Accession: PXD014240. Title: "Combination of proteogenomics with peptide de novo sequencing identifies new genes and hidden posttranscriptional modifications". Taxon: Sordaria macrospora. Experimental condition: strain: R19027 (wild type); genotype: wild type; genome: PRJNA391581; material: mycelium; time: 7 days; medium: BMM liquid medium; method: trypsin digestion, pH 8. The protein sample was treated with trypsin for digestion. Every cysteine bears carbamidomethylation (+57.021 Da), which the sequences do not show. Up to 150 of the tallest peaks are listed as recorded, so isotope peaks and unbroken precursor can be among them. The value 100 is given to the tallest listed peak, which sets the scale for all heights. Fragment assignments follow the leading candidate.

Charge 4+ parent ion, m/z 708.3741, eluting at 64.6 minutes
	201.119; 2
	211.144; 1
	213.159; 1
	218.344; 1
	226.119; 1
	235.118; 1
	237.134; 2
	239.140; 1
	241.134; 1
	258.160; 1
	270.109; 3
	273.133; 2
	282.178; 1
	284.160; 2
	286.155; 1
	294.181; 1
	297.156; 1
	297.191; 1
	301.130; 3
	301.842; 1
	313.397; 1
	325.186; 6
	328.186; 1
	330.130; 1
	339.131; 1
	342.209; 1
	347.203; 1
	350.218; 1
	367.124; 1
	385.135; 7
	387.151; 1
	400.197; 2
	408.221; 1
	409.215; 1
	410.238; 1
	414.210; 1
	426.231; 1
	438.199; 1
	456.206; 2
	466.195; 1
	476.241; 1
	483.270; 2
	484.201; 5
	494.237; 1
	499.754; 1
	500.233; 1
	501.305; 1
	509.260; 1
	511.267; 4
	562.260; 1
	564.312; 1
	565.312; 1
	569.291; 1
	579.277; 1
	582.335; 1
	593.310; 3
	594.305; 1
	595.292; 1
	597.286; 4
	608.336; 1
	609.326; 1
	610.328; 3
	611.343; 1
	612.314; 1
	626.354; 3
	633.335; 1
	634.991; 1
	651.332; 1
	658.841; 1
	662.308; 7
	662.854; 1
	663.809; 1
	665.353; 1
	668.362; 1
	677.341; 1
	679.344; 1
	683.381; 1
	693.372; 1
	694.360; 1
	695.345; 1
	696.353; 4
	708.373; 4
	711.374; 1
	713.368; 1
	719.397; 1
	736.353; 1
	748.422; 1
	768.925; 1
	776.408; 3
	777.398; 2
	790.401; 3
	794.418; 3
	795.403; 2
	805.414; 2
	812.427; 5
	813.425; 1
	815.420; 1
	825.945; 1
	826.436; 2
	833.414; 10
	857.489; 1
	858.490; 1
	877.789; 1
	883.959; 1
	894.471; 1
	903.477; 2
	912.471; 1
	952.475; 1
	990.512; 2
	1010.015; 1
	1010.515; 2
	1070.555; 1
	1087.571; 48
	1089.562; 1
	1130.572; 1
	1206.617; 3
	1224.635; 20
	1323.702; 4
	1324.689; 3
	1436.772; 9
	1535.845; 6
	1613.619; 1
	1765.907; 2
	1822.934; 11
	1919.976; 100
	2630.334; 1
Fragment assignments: b2 at 201.119; internal PI at 211.144; internal VI at 213.159; internal HP at 235.118; internal VH at 237.134; y2-H2O at 258.160; internal PGD at 270.109; internal NW-CO at 273.133; b3-H2O at 284.160; internal WV at 286.155; internal NW at 301.130; internal PIN at 325.186; internal DVI at 328.186; internal DDV at 330.130; y3 at 347.203; internal IVH at 350.218; internal PGDD at 385.135; internal GDDV at 387.151; internal NWV at 400.197; internal INW at 414.210; internal TPIN at 426.231; y4 at 476.241; internal PGDDV at 484.201; internal PINW at 511.267; internal PGDDVI at 597.286; b6-H2O at 608.336; b6-NH3 at 609.326; b6 at 626.354; y6 at 662.308; prec⁴⁺ at 708.373; y7 at 790.401; b7-H2O at 794.418; b7-NH3 at 795.403; b7 at 812.427; b7 13C at 813.425; y15²⁺ at 825.945; b8-NH3 at 894.471; y8 at 903.477; b17-NH3²⁺ at 912.471; y9 at 990.512; y19²⁺ at 1010.015; y10-NH3 at 1070.555; y10 at 1087.571; y11-H2O at 1206.617; y11 at 1224.635; y12 at 1323.702; y13 at 1436.772; y14 at 1535.845; y16 at 1765.907; y17 at 1822.934; y18 at 1919.976; y24 at 2630.334
Call: VTTPINWVPGDDVIVHPSIKGEEATR
Certainty: very strong
Elemental formula: C126H200N34O40
Calculated monoisotopic mass: 2829.4661 Da
Precursor mass error: +0.4 ppm
Explained intensity: 79%
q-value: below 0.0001
Taxon: Sordaria macrospora
Order taken from the database: V1-T2, T3-N6, G21-E22, A24-R26